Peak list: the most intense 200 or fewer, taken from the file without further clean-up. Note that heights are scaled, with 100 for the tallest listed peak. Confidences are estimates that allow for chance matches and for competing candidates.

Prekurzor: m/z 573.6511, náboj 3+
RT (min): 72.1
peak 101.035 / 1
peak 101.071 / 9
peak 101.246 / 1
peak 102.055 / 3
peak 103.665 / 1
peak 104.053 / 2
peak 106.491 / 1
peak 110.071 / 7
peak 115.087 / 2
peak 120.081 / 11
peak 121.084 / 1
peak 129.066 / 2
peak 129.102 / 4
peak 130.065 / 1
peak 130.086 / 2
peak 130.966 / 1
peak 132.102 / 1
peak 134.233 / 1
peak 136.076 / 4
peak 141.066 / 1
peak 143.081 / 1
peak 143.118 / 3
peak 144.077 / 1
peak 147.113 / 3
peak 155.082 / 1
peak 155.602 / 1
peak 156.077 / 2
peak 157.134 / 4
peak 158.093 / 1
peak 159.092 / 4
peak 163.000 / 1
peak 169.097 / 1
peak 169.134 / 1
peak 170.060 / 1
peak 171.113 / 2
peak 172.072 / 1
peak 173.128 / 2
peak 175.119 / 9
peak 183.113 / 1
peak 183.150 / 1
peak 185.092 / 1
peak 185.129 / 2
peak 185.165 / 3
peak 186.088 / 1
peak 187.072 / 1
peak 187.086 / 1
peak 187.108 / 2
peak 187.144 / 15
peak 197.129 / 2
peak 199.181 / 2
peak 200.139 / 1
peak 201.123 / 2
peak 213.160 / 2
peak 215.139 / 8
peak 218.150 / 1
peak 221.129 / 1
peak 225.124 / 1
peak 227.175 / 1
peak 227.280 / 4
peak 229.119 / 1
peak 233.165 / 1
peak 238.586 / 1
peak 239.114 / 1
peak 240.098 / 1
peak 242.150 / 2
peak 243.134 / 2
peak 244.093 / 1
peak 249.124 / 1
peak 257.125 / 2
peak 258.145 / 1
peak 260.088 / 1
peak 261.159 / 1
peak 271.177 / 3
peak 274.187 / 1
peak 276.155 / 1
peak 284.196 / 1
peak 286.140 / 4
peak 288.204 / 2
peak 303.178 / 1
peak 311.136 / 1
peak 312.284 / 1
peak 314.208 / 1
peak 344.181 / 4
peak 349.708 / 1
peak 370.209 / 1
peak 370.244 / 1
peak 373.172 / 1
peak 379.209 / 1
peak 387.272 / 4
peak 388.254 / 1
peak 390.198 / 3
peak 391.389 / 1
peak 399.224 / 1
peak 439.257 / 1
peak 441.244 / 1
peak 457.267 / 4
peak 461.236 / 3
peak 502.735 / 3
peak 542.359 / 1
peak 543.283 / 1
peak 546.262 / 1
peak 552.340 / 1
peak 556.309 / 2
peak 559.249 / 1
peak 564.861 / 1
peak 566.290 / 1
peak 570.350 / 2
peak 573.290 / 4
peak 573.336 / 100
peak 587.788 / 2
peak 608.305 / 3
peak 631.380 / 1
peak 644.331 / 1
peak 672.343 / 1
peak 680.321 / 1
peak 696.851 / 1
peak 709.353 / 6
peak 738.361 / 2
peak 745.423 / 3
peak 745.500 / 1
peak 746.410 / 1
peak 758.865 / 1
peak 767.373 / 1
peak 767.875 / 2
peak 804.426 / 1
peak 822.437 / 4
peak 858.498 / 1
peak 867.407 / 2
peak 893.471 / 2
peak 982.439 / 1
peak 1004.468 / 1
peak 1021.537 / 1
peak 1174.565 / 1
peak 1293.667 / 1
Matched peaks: immonium Q (101.071) | immonium E (102.055) | immonium F (120.081) | immonium F+i (121.084) | y1-H2O (129.102) | y1-NH3 (130.086) | y1 (147.113) | a2 (187.144) | b2-H2O (197.129) | b2 (215.139) | y2-H2O (258.145) | y2 (276.155) | b3 (344.181) | int. LQQ (370.209) | y3-NH3 (373.172) | y3 (390.198) | b4-H2O (439.257) | int. LQQA (441.244) | b4 (457.267) | y4 (461.236) | a5 (542.359) | b5-H2O (552.340) | y10-H2O²⁺ (566.290) | b5 (570.350) | y5 (608.305) | y6 (709.353) | y7-H2O (804.426) | y7 (822.437) | y8 (893.471) | y9 (1021.537)
Proposed sequence: TIEILQQALTFANEK, probability 99%
Modified residues: none
Theoretical neutral mass: 1717.9251 Da
Matched intensity: 28%
Order not fixed by the main ion series: T1-I2

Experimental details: Proteins were cut into peptides with trypsin. MS/MS fragmentation: HCD.